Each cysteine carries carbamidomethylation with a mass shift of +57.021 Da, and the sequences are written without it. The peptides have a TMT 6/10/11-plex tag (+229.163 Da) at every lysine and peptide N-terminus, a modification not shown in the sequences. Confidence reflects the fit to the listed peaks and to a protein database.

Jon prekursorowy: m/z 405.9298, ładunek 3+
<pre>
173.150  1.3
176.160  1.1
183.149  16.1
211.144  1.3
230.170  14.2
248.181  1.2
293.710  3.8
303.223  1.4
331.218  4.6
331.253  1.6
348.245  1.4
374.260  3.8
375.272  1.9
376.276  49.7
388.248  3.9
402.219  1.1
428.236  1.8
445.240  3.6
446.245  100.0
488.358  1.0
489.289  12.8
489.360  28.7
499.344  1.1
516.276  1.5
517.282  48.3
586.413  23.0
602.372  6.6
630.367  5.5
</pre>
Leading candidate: TDAIPIK
Assignment confidence: near certain
Other possibilities: -
Modified residues: only the fixed ones; Elemental formula: C50[13C]8H100N10[15N]2O15; Monoisotopic mass: 1214.7640 Da; Precursor error: +2.9 ppm; Bonds covered: 6 of 6; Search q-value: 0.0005; Protein: Nebulin (Neb, A0A571BF58); Residues whose order the peaks leave open: none
Fragment annotation: {"376.276": "y1", "489.360": "y2", "586.413": "y3", "293.710": "y3²⁺", "331.218": "b1", "446.245": "b2", "517.282": "b3", "630.367": "b4", "428.236": "b2-H2O", "303.223": "a1", "489.289": "a3", "602.372": "a4", "183.149": "internal IP-CO", "211.144": "internal IP", "230.170": "intact tag"}

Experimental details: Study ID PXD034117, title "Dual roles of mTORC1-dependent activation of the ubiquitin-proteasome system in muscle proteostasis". In terms of species, the sample is from Mus musculus. Sample conditions: material: skeletal muscle. Protease: trypsin. Data acquired on Q Exactive HF.